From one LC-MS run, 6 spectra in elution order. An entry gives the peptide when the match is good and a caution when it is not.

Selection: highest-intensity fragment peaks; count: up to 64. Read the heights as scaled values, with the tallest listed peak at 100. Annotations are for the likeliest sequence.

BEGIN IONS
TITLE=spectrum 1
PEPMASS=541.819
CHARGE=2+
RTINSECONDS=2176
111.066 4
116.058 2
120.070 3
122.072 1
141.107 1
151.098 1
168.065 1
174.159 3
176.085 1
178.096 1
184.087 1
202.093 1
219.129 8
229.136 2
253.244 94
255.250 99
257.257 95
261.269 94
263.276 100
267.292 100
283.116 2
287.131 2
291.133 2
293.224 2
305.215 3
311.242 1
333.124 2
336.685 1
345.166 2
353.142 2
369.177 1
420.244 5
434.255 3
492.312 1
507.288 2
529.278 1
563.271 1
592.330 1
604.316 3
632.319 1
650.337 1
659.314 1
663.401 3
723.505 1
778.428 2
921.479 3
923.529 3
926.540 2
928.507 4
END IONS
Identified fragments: none made
Peptide matches: unidentified

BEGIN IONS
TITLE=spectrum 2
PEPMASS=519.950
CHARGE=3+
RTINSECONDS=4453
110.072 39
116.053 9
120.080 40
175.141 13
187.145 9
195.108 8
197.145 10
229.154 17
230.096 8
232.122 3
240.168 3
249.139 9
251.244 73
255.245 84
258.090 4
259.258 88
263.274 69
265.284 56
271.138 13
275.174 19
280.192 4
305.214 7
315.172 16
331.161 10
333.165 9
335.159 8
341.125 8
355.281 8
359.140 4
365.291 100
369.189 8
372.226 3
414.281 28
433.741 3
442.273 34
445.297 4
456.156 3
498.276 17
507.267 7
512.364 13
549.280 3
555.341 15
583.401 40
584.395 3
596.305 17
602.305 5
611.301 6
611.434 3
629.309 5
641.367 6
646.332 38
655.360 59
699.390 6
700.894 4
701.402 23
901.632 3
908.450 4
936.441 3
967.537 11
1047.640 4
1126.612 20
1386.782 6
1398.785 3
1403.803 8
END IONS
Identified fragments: 110.072 = imm(H), 305.214 = whole tag, 372.226 = y3-NH3, 414.281 = a1, 442.273 = b1, 549.280 = y4, 629.309 = y5-NH3, 646.332 = y5
Peptide matches:
1. [+304.2071]-HIIEDPC[+57.0215]TLR [less likely, 30%]

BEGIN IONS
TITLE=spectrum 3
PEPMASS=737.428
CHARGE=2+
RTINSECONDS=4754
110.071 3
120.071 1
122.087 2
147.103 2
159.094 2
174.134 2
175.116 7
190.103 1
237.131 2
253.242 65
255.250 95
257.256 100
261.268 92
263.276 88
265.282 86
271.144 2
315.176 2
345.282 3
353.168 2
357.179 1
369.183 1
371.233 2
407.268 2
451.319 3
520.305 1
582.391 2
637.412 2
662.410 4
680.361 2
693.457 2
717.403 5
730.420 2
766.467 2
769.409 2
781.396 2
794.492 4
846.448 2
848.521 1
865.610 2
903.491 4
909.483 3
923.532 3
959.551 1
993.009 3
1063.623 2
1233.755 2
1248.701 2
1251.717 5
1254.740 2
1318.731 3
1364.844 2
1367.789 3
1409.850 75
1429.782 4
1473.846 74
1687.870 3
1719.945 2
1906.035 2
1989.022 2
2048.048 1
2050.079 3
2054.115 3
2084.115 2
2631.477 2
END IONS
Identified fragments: none made
Peptide matches: unidentified

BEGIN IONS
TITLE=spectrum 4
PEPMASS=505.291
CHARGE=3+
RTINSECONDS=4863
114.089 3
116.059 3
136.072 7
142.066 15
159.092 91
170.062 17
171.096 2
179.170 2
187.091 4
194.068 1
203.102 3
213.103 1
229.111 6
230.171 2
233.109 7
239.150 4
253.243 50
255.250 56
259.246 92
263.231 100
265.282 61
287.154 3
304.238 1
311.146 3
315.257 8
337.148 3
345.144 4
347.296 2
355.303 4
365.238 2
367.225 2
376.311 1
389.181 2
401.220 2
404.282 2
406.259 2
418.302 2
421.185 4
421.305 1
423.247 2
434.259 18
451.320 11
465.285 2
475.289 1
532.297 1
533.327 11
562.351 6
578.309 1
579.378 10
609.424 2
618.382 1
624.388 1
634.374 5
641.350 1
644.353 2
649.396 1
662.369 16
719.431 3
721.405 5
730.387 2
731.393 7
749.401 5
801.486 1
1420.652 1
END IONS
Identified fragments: none made
Peptide matches: unassigned

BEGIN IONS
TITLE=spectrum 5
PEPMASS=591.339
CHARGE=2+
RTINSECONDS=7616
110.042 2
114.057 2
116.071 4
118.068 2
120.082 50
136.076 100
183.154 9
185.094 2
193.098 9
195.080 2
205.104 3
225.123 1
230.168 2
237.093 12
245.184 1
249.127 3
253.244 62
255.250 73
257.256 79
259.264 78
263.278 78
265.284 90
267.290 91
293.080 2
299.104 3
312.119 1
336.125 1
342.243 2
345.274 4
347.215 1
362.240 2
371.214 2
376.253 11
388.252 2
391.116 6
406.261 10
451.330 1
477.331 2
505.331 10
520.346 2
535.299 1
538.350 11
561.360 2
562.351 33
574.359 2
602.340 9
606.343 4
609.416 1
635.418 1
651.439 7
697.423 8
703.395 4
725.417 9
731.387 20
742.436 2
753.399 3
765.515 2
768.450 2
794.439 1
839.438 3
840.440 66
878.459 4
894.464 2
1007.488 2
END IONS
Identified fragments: none made
Peptide matches: unassigned

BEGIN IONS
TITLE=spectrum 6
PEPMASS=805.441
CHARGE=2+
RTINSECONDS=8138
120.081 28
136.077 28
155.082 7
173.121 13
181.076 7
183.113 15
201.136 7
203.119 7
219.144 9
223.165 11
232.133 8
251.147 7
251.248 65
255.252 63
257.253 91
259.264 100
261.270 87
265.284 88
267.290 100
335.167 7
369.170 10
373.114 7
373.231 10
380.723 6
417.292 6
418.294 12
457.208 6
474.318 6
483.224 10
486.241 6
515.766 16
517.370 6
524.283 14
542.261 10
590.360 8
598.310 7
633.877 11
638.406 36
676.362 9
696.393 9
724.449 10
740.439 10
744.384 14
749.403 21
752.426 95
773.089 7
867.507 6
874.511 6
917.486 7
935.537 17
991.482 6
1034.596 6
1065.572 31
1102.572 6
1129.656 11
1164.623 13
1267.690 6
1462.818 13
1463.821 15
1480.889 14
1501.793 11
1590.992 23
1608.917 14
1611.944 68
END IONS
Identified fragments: none made
Peptide matches: unassigned

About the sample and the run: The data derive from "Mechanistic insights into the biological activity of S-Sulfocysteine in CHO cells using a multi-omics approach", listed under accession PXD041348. Sample origin: Cricetulus griseus. Sample conditions: run type: fraction series; strain: CHO-K1 GS; material: cells; extract: tryptic peptides, high pH reversed-phase fraction; fraction: fraction 2. Cleavage enzyme: trypsin. Instrument of acquisition: timsTOF Pro.